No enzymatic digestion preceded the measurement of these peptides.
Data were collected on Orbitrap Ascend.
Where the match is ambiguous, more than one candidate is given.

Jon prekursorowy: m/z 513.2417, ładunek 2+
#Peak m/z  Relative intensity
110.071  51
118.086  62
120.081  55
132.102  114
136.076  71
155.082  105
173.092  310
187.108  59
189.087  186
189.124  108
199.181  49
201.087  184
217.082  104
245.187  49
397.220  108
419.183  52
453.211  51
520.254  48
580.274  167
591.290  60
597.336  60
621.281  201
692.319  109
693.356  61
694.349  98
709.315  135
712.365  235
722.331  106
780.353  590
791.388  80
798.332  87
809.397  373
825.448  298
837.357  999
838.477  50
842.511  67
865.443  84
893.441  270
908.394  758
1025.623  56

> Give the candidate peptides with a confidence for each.
  SEFRAMDAV 99%

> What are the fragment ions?
y1 (118.086), y2 (189.124), y7 (809.397), b2 (217.082), b4 (520.254), b5 (591.290), b6 (722.331), b7 (837.357), b7^2 (419.183), b8 (908.394), y7-H2O (791.388), a2 (189.087), immonium F (120.081)
Probably mixed in: AEIDSIHQL (2+), giving y1 (132.102), b2 (201.087), y3 (397.220), y5 (597.336), y6 (712.365), y7 (825.448)